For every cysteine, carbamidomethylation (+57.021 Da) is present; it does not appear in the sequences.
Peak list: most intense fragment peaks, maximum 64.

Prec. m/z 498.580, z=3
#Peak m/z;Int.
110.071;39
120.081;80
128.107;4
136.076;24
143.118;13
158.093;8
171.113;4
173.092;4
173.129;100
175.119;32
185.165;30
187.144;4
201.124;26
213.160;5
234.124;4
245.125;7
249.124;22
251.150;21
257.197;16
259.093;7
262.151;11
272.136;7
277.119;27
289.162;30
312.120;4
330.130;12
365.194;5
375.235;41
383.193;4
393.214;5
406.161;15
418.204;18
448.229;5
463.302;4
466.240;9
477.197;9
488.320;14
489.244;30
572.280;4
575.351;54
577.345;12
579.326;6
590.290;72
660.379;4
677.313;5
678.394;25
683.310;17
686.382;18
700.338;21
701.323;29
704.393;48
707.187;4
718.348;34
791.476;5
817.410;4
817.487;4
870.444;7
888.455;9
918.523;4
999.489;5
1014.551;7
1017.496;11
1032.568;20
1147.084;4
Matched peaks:
mz,ion
175.119,y1 +R
289.162,y2 +N
418.204,y3 +E
489.244,y4 +A
245.125,y4(2+)
590.290,y5 +T
718.348,y6 +Q
817.410,y7 +V
888.455,y8 +A
1017.496,y9 +E
201.124,b2 +SL
677.313,b6
158.093,y1-17
272.136,y2-17
572.280,y5-18
700.338,y6-18
701.323,y6-17
870.444,y8-18
999.489,y9-18
173.129,a2
143.118,internal AV-28
171.113,internal AV
173.092,internal TA
249.124,internal FE-28
259.093,internal EE
277.119,internal FE
312.120,internal EEA-18
330.130,internal EEA
406.161,internal FEE
477.197,internal FEEA
120.081,immonium F
Suggested sequence: SLFEEAVQTAENR, 99%
Chemical formula: C63H100N18O24; Calculated monoisotopic mass: 1492.7158 Da; Share of listed intensity explained: 58%; Backbone bonds with an ion: 10 of 12; Neutral mass: 1492.718 Da; Residues whose order the peaks leave open: S1-L2, F3-E4
Another precursor seems to contribute: VILHNTLESLLSR/3 at m/z 498.96, with b2 213.160, y2 262.151, y3 375.235, b4 463.302, y4 488.320, y5 575.351, b5 577.345, b6 678.394, y6 704.393, b7 791.476, y8 918.523, y9 1032.568

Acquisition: The sample material stems from Schistosoma mansoni. The sample: material: esophageal fragment; time: adult, 45 days after mouse infection. Digestion was done with trypsin.